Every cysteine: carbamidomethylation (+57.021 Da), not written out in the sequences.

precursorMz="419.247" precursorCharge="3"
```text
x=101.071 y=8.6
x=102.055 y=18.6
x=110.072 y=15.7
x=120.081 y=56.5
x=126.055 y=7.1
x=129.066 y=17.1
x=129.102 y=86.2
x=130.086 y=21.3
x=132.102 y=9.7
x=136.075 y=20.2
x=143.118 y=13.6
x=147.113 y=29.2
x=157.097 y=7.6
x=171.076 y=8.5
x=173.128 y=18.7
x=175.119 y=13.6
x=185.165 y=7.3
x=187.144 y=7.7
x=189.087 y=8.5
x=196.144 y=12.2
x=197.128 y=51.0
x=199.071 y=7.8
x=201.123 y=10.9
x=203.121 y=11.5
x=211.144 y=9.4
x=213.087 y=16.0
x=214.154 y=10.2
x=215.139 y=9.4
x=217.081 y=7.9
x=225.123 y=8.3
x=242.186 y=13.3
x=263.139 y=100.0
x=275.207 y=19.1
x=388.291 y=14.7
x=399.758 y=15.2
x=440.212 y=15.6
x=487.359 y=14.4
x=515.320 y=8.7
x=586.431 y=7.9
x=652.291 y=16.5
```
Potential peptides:
  QIESPDVVLKK (0.99)
Mods: none
Elemental formula: C56H98N14O18
Share of listed intensity explained: 38%
Cleavages seen: 6 of 10
Order not fixed by the main ion series: Q1-S4, P5-D6
Marked peaks: 101.07 (a1) | 102.06 (immonium E) | 129.10 (y1-18) | 130.09 (y1-17) | 147.11 (y1) | 214.15 (a2) | 225.12 (b2-17) | 275.21 (y2) | 388.29 (y3) | 399.76 (y7(2+)) | 440.21 (b4-18) | 487.36 (y4) | 586.43 (y5) | 652.29 (b6-18)

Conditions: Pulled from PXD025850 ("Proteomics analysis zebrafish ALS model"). Sampled organism(s): Danio rerio. Conditions of this sample: material: whole larvae; time: 6 days post fertilization. Peptides were produced with trypsin as the protease. Instrument | Q Exactive.